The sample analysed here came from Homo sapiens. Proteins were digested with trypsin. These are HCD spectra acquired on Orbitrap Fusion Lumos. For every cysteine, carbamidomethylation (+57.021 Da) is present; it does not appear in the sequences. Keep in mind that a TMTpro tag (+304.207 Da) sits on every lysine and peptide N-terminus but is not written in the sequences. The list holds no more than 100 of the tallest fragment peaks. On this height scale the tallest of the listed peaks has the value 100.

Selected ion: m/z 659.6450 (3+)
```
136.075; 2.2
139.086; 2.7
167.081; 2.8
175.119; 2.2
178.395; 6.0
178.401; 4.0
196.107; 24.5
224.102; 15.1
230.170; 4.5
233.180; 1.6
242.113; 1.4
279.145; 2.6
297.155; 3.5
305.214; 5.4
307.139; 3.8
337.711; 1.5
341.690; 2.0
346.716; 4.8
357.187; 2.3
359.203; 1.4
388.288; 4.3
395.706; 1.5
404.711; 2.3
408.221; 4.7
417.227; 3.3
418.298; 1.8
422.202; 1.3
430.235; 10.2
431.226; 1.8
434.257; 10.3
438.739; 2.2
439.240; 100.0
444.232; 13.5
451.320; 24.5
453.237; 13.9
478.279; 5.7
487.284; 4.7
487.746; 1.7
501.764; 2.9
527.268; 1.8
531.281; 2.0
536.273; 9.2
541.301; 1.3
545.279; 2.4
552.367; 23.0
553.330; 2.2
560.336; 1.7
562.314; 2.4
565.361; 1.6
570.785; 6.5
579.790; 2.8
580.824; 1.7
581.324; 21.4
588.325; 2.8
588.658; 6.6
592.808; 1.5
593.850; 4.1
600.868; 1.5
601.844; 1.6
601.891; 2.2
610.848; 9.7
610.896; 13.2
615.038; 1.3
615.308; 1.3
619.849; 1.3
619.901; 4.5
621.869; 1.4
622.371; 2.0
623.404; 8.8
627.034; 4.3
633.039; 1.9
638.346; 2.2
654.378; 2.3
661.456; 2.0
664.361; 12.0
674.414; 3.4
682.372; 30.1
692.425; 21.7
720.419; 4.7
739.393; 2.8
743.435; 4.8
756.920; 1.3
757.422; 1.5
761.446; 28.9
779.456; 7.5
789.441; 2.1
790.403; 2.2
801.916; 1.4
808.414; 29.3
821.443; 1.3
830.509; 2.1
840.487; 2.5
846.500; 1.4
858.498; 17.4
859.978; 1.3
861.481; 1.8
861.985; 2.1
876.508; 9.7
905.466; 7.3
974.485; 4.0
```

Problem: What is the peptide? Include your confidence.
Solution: EFTGS[Phospho]PPSS[Phospho]ATK - firm

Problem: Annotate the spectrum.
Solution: intact tag = 305.214 | y4-H3PO4++ = 346.716 | y4++ = 395.706 | b1 = 434.257 | y1 = 451.320 | y7-H3PO4++ = 487.284 | y6++ = 487.746 | y7-H2O++ = 527.268 | y7++ = 536.273 | y2 = 552.367 | a2 = 553.330 | y8-H3PO4++ = 570.785 | b2 = 581.324 | y3 = 623.404 | a3 = 654.378 | b3-H2O = 664.361 | b3 = 682.372 | y4-H3PO4 = 692.425 | b4 = 739.393 | y5-H3PO4 = 779.456 | y4 = 790.403 | b5-H3PO4 = 808.414 | y6-H3PO4 = 876.508 | b6-H3PO4 = 905.466 | y6 = 974.485

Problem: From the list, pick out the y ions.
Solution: y1, y2, y3, y4, y6 and y7.

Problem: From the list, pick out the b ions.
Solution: b1, b2, b3 and b4.

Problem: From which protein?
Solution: TBC1 domain family member 5 (TBC1D5, Q92609), residues 550 to 561.